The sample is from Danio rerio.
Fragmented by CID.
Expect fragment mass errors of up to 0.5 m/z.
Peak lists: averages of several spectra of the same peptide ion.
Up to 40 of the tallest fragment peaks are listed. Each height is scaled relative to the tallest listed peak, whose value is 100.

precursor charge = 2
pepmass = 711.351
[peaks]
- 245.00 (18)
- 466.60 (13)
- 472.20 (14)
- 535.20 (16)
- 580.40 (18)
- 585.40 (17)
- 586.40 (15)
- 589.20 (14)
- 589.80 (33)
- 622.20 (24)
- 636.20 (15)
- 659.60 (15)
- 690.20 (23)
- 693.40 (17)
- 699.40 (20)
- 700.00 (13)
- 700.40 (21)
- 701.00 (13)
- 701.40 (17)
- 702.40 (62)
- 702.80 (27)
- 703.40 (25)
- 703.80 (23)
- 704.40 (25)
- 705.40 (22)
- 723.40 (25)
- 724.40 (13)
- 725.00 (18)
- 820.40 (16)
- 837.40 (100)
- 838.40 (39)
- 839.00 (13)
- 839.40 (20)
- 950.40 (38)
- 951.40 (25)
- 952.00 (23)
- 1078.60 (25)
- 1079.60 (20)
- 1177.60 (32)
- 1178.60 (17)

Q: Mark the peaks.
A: 245.00 = b2 | 472.20 = b4 | 535.20 = y5 | 585.40 = b5 | 622.20 = y6 | 699.40 = b6 | 702.40 = precursor-18^2 | 723.40 = y7 | 724.40 = y7 M+1 | 820.40 = y8-17 | 837.40 = y8 | 838.40 = y8 M+1 | 950.40 = y9 | 951.40 = y9 M+1 | 1078.60 = y10 | 1079.60 = y10 M+1 | 1177.60 = y11 | 1178.60 = y11 M+1

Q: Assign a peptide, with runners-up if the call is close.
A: {"IMVQINTSGEDSK": "near certain, 99%"}